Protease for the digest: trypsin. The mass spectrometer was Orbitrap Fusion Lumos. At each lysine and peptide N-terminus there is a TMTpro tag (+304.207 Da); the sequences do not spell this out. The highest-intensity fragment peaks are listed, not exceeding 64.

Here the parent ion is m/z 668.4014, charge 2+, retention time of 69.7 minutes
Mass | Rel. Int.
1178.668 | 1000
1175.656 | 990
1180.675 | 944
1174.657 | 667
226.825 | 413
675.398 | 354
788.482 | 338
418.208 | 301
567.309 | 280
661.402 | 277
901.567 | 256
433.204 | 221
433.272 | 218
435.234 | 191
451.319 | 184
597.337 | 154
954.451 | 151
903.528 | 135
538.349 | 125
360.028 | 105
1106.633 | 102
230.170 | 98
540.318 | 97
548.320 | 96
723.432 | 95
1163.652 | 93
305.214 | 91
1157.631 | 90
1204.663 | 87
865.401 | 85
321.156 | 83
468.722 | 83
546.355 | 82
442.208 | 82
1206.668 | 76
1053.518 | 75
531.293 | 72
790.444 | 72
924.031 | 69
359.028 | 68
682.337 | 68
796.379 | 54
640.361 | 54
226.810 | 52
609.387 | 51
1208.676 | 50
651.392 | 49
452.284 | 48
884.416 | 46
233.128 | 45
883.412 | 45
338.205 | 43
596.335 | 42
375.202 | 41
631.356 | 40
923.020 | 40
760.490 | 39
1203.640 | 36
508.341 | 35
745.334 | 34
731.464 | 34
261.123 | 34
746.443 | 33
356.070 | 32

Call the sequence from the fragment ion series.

The precursor at m/z 668.4014 with charge 2+ has a neutral mass of 1334.788 Da.

The y ions, taken from the C-terminus, build up from water plus a proton (19.018):
y? 435.234: +416.216 = residues not identified by this step
y? 548.320: +113.086 = L/I
y? 661.402: +113.082 = L/I
y? 790.444: +129.042 = E
y? 903.528: +113.084 = L/I
Step from the final y ion to the whole peptide (MH+): 432.27 = Q with the terminal +304.21

b series read N-terminus first; origin at a proton (1.007):
b1 433.272: +432.265 = Q with the terminal +304.21
b2 546.355: +113.083 = L/I
b3 675.398: +129.043 = E
b4 788.482: +113.084 = L/I
b5 901.567: +113.085 = L/I
Subtract the last b ion from the whole peptide (MH+, less water): 416.22 = residues not identified by this step

So far the sequence reads QLELL<gap 416.216>, with masses in place of the unread parts. Mass does not tell L from I, so L stands for either.

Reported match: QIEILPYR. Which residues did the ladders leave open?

PYR accounts for the 416.216 gap (calc. 416.217).
Its calculated mass is 1334.788 Da, and the precursor gives 1334.788.

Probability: 0.99
Peak labels: 305.214 (whole tag), 321.156 (y2-NH3), 418.208 (y3-NH3), 433.272 (b1), 435.234 (y3), 531.293 (y4-NH3), 546.355 (b2), 548.320 (y4), 661.402 (y5), 675.398 (b3), 760.490 (a4), 788.482 (b4), 790.444 (y6), 901.567 (b5), 903.528 (y7)
Probably mixed in: FDDNSAVLINASK (3+, m/z 668.04): 451.319 (y1), 538.349 (y2), 567.309 (b2), 609.387 (y3), 682.337 (b3), 723.432 (y4), 796.379 (b4), 883.412 (b5), 954.451 (b6), 1053.518 (b7)